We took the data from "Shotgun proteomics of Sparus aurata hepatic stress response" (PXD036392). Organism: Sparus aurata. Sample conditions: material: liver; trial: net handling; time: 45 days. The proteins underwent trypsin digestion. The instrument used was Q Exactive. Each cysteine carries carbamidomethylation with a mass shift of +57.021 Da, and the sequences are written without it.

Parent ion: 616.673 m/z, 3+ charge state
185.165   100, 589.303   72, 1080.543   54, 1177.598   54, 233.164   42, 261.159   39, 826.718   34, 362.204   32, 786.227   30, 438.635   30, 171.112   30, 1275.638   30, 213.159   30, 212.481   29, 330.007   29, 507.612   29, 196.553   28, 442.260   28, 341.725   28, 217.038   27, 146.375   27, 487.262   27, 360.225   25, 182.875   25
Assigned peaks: 1080.54 (y9); 1177.60 (y10 +P); 589.30 (y10++); 213.16 (b2 +VI); 360.23 (b3 +F); 185.17 (a2); 362.20 (int(FIT))
Match: VIFITPPPLHEAAWEK (0.90)
Modifications: none
Chemical formula: C90H134N20O22
Calculated monoisotopic mass: 1846.9982 Da
Explained intensity: 42%
Backbone bonds with an ion: 4 of 15
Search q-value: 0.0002
Taxon: Sparus aurata
Measured neutral mass: 1846.997 Da